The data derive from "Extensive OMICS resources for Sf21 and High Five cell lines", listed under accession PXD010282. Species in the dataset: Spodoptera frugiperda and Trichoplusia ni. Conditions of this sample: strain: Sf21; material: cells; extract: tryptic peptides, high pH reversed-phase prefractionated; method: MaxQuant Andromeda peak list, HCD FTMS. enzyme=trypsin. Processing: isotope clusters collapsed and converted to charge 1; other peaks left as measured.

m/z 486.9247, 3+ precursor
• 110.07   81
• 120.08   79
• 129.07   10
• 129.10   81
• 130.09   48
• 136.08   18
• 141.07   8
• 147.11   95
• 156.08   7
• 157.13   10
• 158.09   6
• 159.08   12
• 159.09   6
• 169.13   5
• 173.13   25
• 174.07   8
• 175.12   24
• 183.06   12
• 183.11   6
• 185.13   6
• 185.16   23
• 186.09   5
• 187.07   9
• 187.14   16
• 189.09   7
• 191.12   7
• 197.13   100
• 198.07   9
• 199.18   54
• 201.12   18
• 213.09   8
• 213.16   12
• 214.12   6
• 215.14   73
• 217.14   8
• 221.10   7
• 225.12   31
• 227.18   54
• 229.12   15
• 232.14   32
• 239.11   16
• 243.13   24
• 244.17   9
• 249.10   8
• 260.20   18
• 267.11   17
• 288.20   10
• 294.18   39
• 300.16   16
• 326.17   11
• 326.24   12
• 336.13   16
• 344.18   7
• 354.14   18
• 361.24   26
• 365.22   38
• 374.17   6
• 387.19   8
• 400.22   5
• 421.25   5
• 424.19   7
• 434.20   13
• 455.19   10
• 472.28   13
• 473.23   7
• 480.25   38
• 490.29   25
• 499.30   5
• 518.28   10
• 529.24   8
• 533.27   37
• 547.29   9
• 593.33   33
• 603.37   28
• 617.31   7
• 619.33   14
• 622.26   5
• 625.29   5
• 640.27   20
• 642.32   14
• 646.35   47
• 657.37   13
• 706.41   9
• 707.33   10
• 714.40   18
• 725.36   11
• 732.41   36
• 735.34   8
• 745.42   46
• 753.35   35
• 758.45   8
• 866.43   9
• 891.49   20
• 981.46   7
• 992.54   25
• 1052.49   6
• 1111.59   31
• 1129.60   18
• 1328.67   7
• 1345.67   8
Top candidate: ISEHTGQILDAFK - 0.99
PTMs: none
Chemical formula: C65H103N17O21
Matched intensity: 41%
Bonds covered: 12 of 12
Species: Spodoptera frugiperda
Measured neutral mass: 1457.752 Da
Order not shown by the fragments: none
Ion assignments: 110.07 is immonium H | 120.08 is immonium F | 129.10 is y1-H2O | 130.09 is y1-NH3 | 147.11 is y1 | 173.13 is a2 | 183.11 is y3 2+ | 201.12 is b2 | 294.18 is y2 | 300.16 is int. LDA | 336.13 is int. SEH-H2O | 354.14 is int. SEH | 365.22 is y3 | 400.22 is int. TGQI | 424.19 is int. HTGQ | 455.19 is int. SEHT | 480.25 is y4 | 593.33 is y5 | 625.29 is b6 | 706.41 is y6 | 725.36 is a7 | 735.34 is b7-H2O | 753.35 is b7 | 866.43 is b8 | 891.49 is y8 | 992.54 is y9 | 1111.59 is y10-H2O | 1129.60 is y10 | 1345.67 is y12